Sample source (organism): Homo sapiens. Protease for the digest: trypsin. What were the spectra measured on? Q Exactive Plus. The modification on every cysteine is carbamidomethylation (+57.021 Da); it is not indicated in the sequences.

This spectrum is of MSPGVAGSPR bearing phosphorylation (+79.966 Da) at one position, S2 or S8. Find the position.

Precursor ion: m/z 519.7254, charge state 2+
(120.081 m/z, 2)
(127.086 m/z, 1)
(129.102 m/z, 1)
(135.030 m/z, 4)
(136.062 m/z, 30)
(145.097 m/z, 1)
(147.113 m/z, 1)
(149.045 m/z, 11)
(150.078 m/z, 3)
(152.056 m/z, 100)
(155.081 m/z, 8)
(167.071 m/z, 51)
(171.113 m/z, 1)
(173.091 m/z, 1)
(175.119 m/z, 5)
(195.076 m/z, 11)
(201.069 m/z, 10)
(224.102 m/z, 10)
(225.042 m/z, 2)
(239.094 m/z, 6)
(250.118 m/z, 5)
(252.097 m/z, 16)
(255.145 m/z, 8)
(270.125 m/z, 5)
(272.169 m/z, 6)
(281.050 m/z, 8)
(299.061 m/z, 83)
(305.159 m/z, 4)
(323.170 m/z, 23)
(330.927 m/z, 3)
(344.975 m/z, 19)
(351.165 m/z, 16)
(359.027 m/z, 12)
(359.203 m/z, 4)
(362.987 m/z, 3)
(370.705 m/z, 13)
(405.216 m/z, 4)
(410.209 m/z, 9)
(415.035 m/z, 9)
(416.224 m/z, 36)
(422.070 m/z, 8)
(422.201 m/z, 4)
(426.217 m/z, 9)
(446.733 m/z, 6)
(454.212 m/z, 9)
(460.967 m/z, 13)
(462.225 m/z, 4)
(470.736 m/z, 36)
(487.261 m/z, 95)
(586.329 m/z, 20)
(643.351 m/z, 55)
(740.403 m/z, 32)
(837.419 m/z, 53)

The site is S2, that is, MS[+79.9663]PGVAGSPR. Compatible with y(4) at 416.224, y(5) at 487.261 and y(7) at 643.351: S2. Not compatible: S8.

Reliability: 0.99
Peaks accounted for: 175.12 [y(1)]; 272.17 [y(2)]; 359.20 [y(3)]; 416.22 [y(4)]; 487.26 [y(5)]; 586.33 [y(6)]; 643.35 [y(7)]; 740.40 [y(8)]; 370.71 [y(8)^2]; 255.15 [y(2)-NH3]; 405.22 [y(9)-H3PO4^2]; 201.07 [b(2)-H3PO4]; 470.74 [p-H3PO4^2]